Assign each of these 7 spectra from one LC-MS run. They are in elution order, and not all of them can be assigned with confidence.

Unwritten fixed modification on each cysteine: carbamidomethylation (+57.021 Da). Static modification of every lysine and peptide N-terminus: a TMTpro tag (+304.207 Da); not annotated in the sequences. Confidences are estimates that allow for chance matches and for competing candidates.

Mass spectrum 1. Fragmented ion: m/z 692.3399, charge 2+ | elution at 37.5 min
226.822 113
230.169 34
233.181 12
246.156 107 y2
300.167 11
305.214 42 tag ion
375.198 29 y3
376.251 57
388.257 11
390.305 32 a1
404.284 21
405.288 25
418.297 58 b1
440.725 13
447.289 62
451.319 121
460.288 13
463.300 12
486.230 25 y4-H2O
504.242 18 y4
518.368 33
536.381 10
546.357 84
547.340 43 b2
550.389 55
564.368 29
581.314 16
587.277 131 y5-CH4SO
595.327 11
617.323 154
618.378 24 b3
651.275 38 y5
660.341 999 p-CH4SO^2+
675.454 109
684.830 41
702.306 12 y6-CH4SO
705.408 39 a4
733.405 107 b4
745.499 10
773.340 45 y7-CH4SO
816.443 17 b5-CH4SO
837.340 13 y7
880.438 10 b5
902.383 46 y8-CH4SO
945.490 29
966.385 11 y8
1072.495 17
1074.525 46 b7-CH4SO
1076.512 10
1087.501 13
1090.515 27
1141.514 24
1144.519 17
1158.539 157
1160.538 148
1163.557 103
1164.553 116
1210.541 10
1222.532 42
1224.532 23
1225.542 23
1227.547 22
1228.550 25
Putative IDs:
1. IEADM[Oxidation]EEAR - 0.90
Mass error: -1.4 ppm
Bonds covered: 7 of 8
Precursor neutral mass: 1382.665 Da
Order taken from the database: A8-R9

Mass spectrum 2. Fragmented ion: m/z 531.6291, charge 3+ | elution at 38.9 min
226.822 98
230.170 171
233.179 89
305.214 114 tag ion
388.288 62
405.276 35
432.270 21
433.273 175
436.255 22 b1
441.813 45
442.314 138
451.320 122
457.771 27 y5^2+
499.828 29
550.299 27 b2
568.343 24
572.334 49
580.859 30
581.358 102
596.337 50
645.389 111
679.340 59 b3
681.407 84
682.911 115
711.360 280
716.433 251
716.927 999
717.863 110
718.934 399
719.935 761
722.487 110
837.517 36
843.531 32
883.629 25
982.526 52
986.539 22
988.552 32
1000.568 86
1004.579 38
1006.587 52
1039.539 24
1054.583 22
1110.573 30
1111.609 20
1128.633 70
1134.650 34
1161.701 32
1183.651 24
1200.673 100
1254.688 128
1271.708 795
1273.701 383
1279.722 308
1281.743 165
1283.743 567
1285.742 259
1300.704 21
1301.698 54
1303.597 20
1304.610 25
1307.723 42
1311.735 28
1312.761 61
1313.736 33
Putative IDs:
1. MNEYSGKR - 0.85
Mass error: +1.1 ppm
Bonds covered: 3 of 7
Precursor neutral mass: 1591.865 Da
Order taken from the database: Y4-R8

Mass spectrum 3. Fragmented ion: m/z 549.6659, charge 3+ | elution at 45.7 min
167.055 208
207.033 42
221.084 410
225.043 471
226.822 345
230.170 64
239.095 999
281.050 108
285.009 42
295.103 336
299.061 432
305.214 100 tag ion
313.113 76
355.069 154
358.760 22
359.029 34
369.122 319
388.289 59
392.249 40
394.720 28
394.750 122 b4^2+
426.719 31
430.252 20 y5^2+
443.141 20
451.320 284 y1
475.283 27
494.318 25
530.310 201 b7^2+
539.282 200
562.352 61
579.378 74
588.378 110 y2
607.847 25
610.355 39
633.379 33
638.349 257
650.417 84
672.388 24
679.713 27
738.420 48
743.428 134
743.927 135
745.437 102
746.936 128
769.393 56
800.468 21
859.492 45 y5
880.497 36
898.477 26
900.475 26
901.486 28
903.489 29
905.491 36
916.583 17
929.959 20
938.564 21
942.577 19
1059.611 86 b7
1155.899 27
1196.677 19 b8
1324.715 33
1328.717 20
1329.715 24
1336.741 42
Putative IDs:
1. VRIDGVDHK - 0.85
Mass error: -0.1 ppm
Bonds covered: 3 of 8
Precursor neutral mass: 1645.976 Da
Order taken from the database: V1-D4, G5-D7

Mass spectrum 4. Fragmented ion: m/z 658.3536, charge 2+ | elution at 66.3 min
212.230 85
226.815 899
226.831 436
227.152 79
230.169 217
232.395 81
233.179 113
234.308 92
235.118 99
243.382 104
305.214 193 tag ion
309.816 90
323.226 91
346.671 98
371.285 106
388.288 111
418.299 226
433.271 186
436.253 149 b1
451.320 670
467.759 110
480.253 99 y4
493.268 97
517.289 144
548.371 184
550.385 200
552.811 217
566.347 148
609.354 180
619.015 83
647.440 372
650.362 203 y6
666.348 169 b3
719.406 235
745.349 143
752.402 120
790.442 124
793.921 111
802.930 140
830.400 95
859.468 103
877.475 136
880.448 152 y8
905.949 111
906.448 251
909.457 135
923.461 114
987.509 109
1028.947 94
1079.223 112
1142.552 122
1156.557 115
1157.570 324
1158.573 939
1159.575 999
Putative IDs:
1. MTELGSAFR - 0.90
Mass error: -0.0 ppm
Bonds covered: 3 of 8
Precursor neutral mass: 1314.693 Da
Order taken from the database: T2-E3, L4-G5, S6-R9

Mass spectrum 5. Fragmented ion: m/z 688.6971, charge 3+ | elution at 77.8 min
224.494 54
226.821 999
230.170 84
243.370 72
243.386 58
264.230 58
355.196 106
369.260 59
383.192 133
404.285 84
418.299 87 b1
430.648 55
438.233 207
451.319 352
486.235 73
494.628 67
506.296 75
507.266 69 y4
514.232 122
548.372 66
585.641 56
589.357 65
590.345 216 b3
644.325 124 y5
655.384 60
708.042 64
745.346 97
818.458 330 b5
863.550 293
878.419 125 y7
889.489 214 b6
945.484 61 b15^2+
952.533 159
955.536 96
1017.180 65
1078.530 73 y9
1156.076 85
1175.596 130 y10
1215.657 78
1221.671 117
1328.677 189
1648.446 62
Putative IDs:
1. LGDLDAPTVSFHFANR - 0.99
Mass error: -3.2 ppm
Bonds covered: 9 of 15
Precursor neutral mass: 2063.069 Da
Order taken from the database: G2-D3, L4-D5, T8-V9, S10-F11, F13-N15

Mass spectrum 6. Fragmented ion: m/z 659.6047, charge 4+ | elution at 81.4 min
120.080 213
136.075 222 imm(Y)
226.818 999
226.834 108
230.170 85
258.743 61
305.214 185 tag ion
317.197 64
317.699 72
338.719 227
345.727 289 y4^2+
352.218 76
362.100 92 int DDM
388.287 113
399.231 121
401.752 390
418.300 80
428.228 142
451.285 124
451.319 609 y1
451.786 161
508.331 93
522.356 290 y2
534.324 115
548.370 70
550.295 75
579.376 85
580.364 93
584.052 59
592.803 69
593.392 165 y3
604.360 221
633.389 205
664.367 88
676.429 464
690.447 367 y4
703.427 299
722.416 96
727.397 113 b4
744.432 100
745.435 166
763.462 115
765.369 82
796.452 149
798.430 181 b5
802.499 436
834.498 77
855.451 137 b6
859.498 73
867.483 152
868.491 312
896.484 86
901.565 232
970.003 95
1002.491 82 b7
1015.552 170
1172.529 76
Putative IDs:
1. YSTAAGM[Oxidation]SIGIDDMVIPAAK - 0.80
2. YSTAAGMSIGIDDM[Oxidation]VIPAAK - 0.10
The site of the modification is ambiguous.
Precursor neutral mass: 2634.390 Da
Likely also present: ALDVVVLEASPQK (3+), giving y2 579.376, b3 604.360, y3 676.429, b4 703.427, y4 763.462, b5 802.499, y5 834.498, b6 901.565

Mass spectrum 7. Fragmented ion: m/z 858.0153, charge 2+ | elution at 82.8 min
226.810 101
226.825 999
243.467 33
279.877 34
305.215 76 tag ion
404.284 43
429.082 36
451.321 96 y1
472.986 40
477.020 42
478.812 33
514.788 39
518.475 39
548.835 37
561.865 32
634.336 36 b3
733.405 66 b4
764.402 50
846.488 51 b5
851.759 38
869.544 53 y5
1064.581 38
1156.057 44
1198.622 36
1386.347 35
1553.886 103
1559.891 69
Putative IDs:
1. EAEVITGIFK - 0.90
Mass error: -0.1 ppm
Bonds covered: 4 of 9
Precursor neutral mass: 1714.016 Da
Order taken from the database: E1-E3, T6-F9

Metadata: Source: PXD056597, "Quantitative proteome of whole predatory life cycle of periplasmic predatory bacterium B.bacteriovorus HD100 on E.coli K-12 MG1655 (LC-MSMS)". The sample derives from Bdellovibrio bacteriovorus HD100. Experimental condition: strain: HD100 and K-12 MG1655; material: cell pellet; genotype: wild type; medium: Ca/HEPES buffer. The proteins underwent trypsin digestion. Note that the instrument was Orbitrap Fusion Lumos.